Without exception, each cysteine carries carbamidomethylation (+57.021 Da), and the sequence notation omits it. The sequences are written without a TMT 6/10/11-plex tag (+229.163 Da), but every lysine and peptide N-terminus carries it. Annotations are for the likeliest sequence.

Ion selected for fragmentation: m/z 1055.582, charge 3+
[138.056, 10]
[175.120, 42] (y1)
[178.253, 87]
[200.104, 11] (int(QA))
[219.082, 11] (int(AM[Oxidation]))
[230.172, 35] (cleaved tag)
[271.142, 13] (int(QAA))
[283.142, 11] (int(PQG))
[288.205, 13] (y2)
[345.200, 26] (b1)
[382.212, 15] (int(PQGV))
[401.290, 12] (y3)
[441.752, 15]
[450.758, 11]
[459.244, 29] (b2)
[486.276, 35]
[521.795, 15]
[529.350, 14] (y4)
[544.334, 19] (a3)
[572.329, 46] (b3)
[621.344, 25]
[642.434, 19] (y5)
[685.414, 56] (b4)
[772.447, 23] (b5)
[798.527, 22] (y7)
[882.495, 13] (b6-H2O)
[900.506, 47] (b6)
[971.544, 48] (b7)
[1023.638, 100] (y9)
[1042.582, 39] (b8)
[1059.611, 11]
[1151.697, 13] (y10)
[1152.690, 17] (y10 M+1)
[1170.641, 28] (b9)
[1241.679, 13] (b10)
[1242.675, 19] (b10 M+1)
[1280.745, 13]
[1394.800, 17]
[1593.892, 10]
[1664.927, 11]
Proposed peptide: N[Deamidated]NILSQAAQAM[Oxidation]LAQANQQPQGVLQLLR [0.95]
Modified residues: deamidation on N1 and oxidation on M11; Calculated monoisotopic mass: 3163.6975 Da; Explained intensity: 74%; Cleavages seen: 18 of 26; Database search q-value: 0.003; From protein: Flagellin (Dhaf_4189, B8FTV4); Residues: 359-385; Organism: Desulfitobacterium hafniense; Order not fixed by the main ion series: M11-Q17, P19-Q20, G21-V22

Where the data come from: The sample originates from Desulfitobacterium hafniense DCB-2. Experimental condition: strain: DCB-2; material: cells; extract: OFF-Gel peptide fraction; fraction: 01. Proteins were digested with trypsin. Data were collected with HCD fragmentation on Orbitrap Fusion Lumos.